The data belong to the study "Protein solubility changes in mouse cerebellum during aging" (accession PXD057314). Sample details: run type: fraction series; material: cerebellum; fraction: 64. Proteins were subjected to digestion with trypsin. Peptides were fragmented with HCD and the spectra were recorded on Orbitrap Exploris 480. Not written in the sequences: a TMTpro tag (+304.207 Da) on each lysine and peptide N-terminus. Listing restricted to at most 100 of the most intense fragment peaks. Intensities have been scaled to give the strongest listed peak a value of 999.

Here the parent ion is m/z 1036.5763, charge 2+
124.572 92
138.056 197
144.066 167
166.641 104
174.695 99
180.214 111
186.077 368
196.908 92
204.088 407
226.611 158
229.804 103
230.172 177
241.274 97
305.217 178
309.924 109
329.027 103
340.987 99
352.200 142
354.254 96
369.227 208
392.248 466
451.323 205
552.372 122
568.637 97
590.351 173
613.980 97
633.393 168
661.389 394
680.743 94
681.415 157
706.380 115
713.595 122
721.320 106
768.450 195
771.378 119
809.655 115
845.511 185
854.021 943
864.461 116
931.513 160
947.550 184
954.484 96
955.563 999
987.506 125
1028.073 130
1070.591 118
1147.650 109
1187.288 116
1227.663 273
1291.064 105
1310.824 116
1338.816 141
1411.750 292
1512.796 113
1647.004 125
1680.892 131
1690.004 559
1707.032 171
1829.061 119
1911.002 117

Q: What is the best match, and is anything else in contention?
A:
  SPTAPSPQAYSETK (probable, 90%)

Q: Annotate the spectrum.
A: 392.25 b1, 661.39 b4, 1411.75 y10, 1227.66 y8, 451.32 y1, 768.45 y4, 305.22 tag ion, 590.35 b3, 633.39 a4, 931.51 y5, 681.42 y3, 1680.89 y13, 552.37 y2, 1070.59 b8, 706.38 y10++

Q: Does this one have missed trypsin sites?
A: No site was missed.

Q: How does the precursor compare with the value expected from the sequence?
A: The theoretical m/z is 1036.5614, which gives an error of +14.4 ppm.